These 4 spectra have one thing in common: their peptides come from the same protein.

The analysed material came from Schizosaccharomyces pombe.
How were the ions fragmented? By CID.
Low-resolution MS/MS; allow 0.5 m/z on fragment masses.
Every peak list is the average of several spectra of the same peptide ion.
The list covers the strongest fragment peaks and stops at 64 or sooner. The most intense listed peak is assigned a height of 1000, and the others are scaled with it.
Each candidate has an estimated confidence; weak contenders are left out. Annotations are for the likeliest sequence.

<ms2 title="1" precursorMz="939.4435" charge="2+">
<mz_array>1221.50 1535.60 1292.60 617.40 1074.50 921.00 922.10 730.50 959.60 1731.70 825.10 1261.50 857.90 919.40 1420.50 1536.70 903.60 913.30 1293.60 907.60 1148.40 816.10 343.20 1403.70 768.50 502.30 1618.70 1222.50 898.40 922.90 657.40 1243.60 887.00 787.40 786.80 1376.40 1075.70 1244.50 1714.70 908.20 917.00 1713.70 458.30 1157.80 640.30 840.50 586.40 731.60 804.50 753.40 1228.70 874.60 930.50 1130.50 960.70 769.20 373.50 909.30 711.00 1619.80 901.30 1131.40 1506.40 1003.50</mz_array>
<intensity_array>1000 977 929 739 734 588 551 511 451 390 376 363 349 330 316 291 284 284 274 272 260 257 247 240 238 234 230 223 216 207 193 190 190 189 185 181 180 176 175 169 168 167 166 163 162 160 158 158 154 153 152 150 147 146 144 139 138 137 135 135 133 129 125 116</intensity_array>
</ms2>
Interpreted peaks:
m/z 502.30: y(4)
m/z 617.40: y(5)
m/z 730.50: y(6)
m/z 959.60: y(8)
m/z 1074.50: y(9)
m/z 1221.50: y(10)
m/z 1292.60: y(11)
m/z 1420.50: y(12)
m/z 711.00: y(12)++
m/z 1535.60: y(13)
m/z 768.50: y(13)++
m/z 825.10: y(14)++
m/z 343.20: b(3)
m/z 458.30: b(4)
m/z 586.40: b(5)
m/z 657.40: b(6)
m/z 804.50: b(7)
m/z 919.40: b(8)
m/z 1148.40: b(10)
m/z 1261.50: b(11)
m/z 1376.40: b(12)
m/z 1618.70: b(14)
m/z 1731.70: b(15)
m/z 840.50: y(7)-H2O
m/z 1403.70: y(12)-NH3
m/z 640.30: b(6)-NH3
m/z 787.40: b(7)-NH3
m/z 901.30: b(8)-H2O
m/z 1130.50: b(10)-H2O
m/z 1243.60: b(11)-H2O
m/z 1713.70: b(15)-H2O
m/z 930.50: precursor-H2O++
m/z 731.60: y(6) M+1
m/z 960.70: y(8) M+1
m/z 1075.70: y(9) M+1
m/z 1222.50: y(10) M+1
m/z 1293.60: y(11) M+1
m/z 1536.70: y(13) M+1
m/z 1619.80: b(14) M+1
Peptide candidates:
1. NDIDQAM(ox)DTQIDELLK (prob. 0.99)

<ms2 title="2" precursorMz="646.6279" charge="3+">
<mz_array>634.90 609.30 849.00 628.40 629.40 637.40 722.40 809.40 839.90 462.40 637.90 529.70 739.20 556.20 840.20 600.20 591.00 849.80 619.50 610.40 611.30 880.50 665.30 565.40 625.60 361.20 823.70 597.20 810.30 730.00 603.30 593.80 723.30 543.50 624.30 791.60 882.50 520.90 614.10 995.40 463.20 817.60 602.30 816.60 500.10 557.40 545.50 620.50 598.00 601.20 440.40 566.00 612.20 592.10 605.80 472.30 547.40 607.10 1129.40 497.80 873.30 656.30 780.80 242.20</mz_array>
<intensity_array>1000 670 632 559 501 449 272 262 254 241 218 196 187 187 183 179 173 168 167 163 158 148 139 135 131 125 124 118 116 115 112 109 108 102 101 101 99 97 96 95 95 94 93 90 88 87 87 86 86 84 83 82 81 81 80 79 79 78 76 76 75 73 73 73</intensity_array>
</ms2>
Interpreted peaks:
m/z 361.20: y(3)
m/z 462.40: y(4)
m/z 609.30: y(5)
m/z 722.40: y(6)
m/z 809.40: y(7)
m/z 880.50: y(8)
m/z 995.40: y(9)
m/z 605.80: y(11)++
m/z 849.00: y(15)++
m/z 242.20: b(2)
m/z 472.30: b(8)++
m/z 529.70: b(9)++
m/z 1129.40: b(10)
m/z 565.40: b(10)++
m/z 665.30: b(12)++
m/z 882.50: b(16)++
m/z 520.90: b(9)-H2O++
m/z 556.20: b(10)-H2O++
m/z 656.30: b(12)-H2O++
m/z 730.00: b(13)-H2O++
m/z 873.30: b(16)-H2O++
m/z 463.20: y(4) M+1
m/z 610.40: y(5) M+1
m/z 723.30: y(6) M+1
m/z 810.30: y(7) M+1
Peptide candidates:
1. LQSDHM(ox)QSDASLM(ox)TSVR (prob. 0.99)

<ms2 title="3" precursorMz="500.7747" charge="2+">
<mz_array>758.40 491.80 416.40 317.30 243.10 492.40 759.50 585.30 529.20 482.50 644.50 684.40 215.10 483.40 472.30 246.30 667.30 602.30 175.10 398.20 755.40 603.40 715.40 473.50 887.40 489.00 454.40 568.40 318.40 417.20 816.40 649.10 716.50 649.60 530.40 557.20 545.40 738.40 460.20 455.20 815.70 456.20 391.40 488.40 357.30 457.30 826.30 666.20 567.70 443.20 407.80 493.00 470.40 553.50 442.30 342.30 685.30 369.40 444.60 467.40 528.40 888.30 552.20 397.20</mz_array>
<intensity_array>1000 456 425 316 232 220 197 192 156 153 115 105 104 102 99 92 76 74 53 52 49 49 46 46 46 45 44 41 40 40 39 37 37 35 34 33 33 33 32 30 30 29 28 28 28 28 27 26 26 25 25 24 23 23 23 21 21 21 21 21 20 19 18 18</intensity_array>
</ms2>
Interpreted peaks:
m/z 175.10: y(1)
m/z 246.30: y(2)
m/z 317.30: y(3)
m/z 416.40: y(4)
m/z 529.20: y(5)
m/z 644.50: y(6)
m/z 758.40: y(7)
m/z 887.40: y(8)
m/z 243.10: b(2)
m/z 357.30: b(3)
m/z 472.30: b(4)
m/z 585.30: b(5)
m/z 684.40: b(6)
m/z 755.40: b(7)
m/z 826.30: b(8)
m/z 667.30: b(6)-NH3
m/z 738.40: b(7)-NH3
m/z 215.10: a(2)
m/z 491.80: precursor-H2O++
m/z 417.20: y(4) M+1
m/z 685.30: b(6) M+1
m/z 759.50: y(7) M+1
m/z 888.30: y(8) M+1
Peptide candidates:
1. LENDLVAAR (prob. 0.99)

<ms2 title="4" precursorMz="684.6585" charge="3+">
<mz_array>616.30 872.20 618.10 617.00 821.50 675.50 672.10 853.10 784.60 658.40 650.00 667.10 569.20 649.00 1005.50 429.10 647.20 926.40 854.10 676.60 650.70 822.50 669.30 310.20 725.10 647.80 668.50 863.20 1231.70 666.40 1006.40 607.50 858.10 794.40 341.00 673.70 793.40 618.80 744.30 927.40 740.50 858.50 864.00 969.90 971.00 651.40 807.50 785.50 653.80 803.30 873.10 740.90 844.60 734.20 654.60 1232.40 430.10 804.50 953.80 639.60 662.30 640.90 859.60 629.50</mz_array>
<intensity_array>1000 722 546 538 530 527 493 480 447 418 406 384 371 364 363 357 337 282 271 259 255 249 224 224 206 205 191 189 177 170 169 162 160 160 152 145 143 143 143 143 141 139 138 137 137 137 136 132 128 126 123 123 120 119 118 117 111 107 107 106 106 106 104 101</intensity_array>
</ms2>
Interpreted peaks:
m/z 310.20: y(2)
m/z 744.30: y(6)
m/z 858.50: y(7)
m/z 1005.50: y(8)
m/z 1231.70: y(10)
m/z 616.30: y(10)++
m/z 784.60: y(13)++
m/z 853.10: y(14)++
m/z 569.20: y(14)+++
m/z 926.40: y(15)++
m/z 618.10: y(15)+++
m/z 969.90: y(16)++
m/z 647.20: y(16)+++
m/z 821.50: b(7)
m/z 734.20: b(13)++
m/z 807.50: b(14)++
m/z 872.20: b(15)++
m/z 953.80: b(16)++
m/z 669.30: y(5)-H2O
m/z 666.40: b(6)-H2O
m/z 725.10: b(13)-H2O++
m/z 822.50: b(7) M+1
m/z 1006.40: y(8) M+1
Peptide candidates:
1. LSFHAQHPEFNGTFEYK (prob. 0.99)

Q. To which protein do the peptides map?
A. Endocytosis protein end4 (end4, Q9P6L5).

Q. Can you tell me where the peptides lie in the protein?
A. LQSDHMQSDASLMTSVR (6-22), LSFHAQHPEFNGTFEYK (129-145), NDIDQAMDTQIDELLK (665-680), LENDLVAAR (1078-1086).

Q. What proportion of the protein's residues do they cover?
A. Sequence coverage is 5% (59 of 1102 residues).